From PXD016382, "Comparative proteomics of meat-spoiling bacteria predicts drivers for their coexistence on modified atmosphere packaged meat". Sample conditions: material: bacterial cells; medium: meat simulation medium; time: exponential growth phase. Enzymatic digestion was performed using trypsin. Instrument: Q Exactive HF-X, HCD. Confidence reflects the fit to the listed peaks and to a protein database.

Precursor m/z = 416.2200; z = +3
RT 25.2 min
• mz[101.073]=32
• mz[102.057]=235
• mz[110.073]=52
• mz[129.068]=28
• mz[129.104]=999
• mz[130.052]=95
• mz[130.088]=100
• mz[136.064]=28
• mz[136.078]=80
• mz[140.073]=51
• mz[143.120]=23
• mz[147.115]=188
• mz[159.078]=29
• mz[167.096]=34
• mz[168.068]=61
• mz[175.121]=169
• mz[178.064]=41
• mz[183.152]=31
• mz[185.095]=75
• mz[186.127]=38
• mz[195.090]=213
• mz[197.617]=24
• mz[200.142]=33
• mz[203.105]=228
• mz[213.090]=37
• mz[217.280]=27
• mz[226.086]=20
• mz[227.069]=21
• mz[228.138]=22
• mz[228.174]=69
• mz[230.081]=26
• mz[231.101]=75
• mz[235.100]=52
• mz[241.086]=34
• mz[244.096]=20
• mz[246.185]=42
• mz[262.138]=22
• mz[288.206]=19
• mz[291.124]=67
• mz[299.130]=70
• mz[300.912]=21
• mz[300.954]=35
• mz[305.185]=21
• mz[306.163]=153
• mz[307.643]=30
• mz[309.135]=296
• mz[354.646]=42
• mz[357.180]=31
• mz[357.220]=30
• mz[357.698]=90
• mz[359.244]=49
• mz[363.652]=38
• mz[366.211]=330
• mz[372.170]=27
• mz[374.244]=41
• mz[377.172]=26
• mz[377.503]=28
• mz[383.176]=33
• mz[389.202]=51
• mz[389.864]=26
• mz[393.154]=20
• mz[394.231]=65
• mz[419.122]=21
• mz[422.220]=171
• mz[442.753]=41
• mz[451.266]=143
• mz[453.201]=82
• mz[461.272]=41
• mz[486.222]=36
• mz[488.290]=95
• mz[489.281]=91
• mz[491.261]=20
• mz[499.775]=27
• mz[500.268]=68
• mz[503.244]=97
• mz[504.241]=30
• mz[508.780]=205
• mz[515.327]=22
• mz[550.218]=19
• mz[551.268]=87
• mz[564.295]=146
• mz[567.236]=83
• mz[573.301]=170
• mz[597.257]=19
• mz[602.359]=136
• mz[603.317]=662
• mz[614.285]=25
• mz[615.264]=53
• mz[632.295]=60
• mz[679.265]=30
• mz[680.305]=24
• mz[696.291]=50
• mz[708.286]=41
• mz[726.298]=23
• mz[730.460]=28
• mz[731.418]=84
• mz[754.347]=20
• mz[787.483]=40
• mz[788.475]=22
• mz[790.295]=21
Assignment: TEDNGKLDQVK (0.99)
Calculated mass: 1245.6201 Da
Explained intensity: 39%
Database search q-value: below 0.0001
Source protein: CsbD family protein (CKN69_06385, A0A2R8A3H7)
Location: 2-12
Protein's organism: Carnobacterium divergens
Stretches of unproven order: L7-D8
Fragment assignments: imm(Q) (101.073); imm(E) (102.057); y1-H2O (129.104); y1-NH3 (130.088); y1 (147.115); a2 (203.105); b2-H2O (213.090); y2-H2O (228.174); b2 (231.101); y2 (246.185); int. LDQ (357.180); y3-NH3 (357.220); y3 (374.244); y8-NH3 2+ (442.753); y8 2+ (451.266); y9-H2O 2+ (499.775); y9-NH3 2+ (500.268); y9 2+ (508.780); y10-H2O 2+ (564.295); y10 2+ (573.301); y5 (602.359); y6 (730.460); y7 (787.483)